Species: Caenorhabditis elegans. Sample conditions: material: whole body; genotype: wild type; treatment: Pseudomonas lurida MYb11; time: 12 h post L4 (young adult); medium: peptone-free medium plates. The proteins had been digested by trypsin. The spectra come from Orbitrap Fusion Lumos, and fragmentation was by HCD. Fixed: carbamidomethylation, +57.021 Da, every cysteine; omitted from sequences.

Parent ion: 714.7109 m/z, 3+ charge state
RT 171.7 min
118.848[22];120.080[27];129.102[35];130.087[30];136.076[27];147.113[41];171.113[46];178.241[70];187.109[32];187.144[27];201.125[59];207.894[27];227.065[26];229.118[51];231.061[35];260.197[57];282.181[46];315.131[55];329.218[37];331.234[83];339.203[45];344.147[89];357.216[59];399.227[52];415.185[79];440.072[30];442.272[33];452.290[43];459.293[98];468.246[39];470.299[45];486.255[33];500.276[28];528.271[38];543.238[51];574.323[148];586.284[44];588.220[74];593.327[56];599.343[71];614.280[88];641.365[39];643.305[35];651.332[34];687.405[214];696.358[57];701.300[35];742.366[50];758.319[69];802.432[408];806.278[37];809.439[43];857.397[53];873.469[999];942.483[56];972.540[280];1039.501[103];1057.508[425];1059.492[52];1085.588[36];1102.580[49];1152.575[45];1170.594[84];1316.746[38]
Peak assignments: 147.113 y1; 260.197 y2; 331.234 y3; 459.293 y4; 574.323 y5; 687.405 y6; 802.432 y7; 873.469 y8; 972.540 y9; 201.125 b2; 357.216 b4; 470.299 b5; 599.343 b6; 942.483 b9; 1057.508 b10; 1170.594 b11; 129.102 y1-H2O; 130.087 y1-NH3; 442.272 y4-NH3; 282.181 b3-H2O; 339.203 b4-H2O; 452.290 b5-H2O; 696.358 b7-H2O; 809.439 b8-H2O; 1039.501 b10-H2O; 1152.575 b11-H2O; 329.218 a4; 171.113 int GI; 187.109 int SV; 229.118 int DL; 231.061 int DD; 315.131 int DQA; 344.147 int DLD; 399.227 int VGIE; 415.185 int GIED
Top candidate: ISVGIEDLDDLVADLDQALK [99%]
Precursor mass error: +0.2 ppm; Intensity explained: 77%; Cleavages seen: 15 of 19; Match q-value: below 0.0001; Protein: Putative cystathionine gamma-lyase 2 (cth-2, P55216); Taxon: Caenorhabditis elegans; Precursor neutral mass: 2141.111 Da; Order taken from the database: I1-S2, V3-G4, D7-D9